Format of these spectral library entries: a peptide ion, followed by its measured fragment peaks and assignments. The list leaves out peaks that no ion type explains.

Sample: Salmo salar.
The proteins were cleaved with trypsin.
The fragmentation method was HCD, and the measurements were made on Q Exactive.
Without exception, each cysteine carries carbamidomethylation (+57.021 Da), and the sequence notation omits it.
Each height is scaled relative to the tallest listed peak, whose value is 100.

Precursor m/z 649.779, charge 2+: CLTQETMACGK
101.0712|3 imm(Q);
129.1021|11 y1-H2O;
130.0860|5 y1-NH3;
133.0428|19 a1;
147.1125|12 y1;
186.1233|4 y2-H2O;
204.1336|13 y2;
212.1021|4 int(TQ-H2O);
230.1137|7 int(TQ);
246.1267|100 a2;
274.1218|20 b2;
346.1524|3 y3-H2O;
357.1575|6 b3-H2O;
359.1522|3 int(TQE);
364.1638|23 y3;
375.1685|11 b3;
435.2022|16 y4;
460.2062|2 int(TQET);
472.2418|2 int(LTQE);
566.2412|6 y5;
796.3307|11 y7;
907.3544|5 y8-NH3;
924.3943|5 y8;
1025.4336|9 y9
Match probability: 99%

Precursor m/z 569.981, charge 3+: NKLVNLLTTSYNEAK
102.0549|12 imm(E);
129.1021|68 y1-H2O;
130.0859|21 y1-NH3;
136.0754|100 imm(Y);
147.1125|35 y1;
185.0917|13 int(TT-H2O);
185.1646|20 int(LV-CO);
199.1796|11 int(LL-CO);
200.1389|24 y2-H2O;
201.1229|12 y2-NH3;
203.1021|17 int(TT);
213.1587|10 int(LV);
214.1179|11 int(VN);
215.1387|20 int(LT);
218.1502|31 y2;
226.1176|26 b2-NH3;
227.1743|9 int(LL);
228.1339|18 int(NL);
243.1447|19 b2;
244.0921|20 int(NE);
278.1132|14 int(YN);
285.1727|10 b5++;
315.1301|10 int(NEA);
327.2033|23 int(LVN);
329.1814|17 y3-H2O;
341.7147|11 b6++;
356.2292|18 b3;
455.2982|12 b4;
461.2358|23 y4;
552.3124|32 b5-NH3;
624.2925|25 y5;
665.3962|20 b6-NH3;
682.4227|86 b6;
711.3292|51 y6;
795.5076|10 b7;
812.3774|49 y7;
895.4141|11 y8-H2O;
913.4234|85 y8
Match probability: 99%